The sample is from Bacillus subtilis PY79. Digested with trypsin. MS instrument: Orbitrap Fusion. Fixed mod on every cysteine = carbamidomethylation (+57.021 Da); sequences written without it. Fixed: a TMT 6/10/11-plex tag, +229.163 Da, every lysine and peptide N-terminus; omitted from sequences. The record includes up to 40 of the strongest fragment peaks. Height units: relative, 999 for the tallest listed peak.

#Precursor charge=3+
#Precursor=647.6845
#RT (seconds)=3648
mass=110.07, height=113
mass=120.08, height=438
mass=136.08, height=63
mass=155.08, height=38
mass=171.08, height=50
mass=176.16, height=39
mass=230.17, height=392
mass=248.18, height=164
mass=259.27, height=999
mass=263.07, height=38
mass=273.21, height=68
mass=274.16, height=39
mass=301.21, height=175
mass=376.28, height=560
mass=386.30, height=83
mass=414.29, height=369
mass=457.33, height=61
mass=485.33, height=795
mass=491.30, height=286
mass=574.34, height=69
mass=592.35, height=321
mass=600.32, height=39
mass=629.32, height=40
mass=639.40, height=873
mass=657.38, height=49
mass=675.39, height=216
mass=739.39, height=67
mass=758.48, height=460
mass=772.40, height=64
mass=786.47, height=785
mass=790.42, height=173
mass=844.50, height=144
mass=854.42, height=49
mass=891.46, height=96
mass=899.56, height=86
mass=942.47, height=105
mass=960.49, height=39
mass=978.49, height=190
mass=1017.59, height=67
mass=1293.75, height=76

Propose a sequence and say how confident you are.
AIAPGFISTDM[Oxidation]TDK
Assignment confidence: 99%

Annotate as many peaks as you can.
120.08 (imm(F)); 155.08 (int PG); 230.17 (intact tag); 263.07 (int DM[Oxidation]); 273.21 (a1); 301.21 (b1); 376.28 (y1); 386.30 (a2); 414.29 (b2); 457.33 (a3); 485.33 (b3); 491.30 (y2); 574.34 (y3-18); 592.35 (y3); 639.40 (b5); 675.39 (y4-64); 739.39 (y4); 758.48 (a6); 786.47 (b6); 790.42 (y5-64); 854.42 (y5); 891.46 (y6-64); 899.56 (b7); 978.49 (y7-64)

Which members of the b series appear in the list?
b1, b2, b3, b5, b6 and b7.

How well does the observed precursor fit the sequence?
A theoretical m/z of 647.6850 puts the error at -0.7 ppm.